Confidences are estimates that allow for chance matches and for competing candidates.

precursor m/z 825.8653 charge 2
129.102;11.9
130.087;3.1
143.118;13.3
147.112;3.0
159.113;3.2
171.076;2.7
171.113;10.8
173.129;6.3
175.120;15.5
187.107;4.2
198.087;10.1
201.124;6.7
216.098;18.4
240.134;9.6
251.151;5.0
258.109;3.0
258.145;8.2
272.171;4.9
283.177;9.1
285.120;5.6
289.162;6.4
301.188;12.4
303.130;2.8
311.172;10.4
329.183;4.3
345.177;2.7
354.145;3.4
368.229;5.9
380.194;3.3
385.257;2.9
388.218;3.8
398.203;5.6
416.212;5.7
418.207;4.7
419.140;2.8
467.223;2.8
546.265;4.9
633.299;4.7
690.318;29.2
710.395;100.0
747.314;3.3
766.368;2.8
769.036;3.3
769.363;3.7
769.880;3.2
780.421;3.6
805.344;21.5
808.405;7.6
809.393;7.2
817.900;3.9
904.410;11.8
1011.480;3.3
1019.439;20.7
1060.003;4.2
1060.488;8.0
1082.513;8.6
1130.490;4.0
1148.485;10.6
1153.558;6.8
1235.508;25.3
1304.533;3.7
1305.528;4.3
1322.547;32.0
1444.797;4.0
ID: AGSLSSEDVDGSQENR
ID confidence: 99%
Modified residues: none
Chemical formula: C63H103N21O31
Share of listed intensity explained: 53%
Cleavages seen: 13 of 15
Protein match: Biorientation of chromosomes in cell division protein 1-like 1 (Bod1l, E9Q6J5)
Location: 1674-1689
Neutral mass: 1649.716 Da
Order taken from the database: A1-S3
Assigned peaks: 173.129 internal-SL-28 | 175.120 y1 | 198.087 b3-18 | 201.124 internal-SL | 216.098 b3 | 240.134 internal-GSL-18 | 258.109 internal-QE | 258.145 internal-GSL | 289.162 y2 | 301.188 a4 | 311.172 b4-18 | 329.183 b4 | 345.177 internal-GSLS | 388.218 a5 | 398.203 b5-18 | 416.212 b5 | 418.207 y3 | 419.140 internal-SSED | 546.265 y4 | 633.299 y5 | 690.318 y6 | 747.314 b8 | 805.344 y7 | 904.410 y8 | 1019.439 y9 | 1148.485 y10 | 1235.508 y11 | 1304.533 y12-18 | 1305.528 y12-17 | 1322.547 y12

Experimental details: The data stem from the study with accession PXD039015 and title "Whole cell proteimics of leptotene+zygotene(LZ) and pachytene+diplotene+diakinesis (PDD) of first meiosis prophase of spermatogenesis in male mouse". Source species: Mus musculus. Proteins were proteolysed with trypsin. MS instrument: Q Exactive Plus | fragmentation: HCD.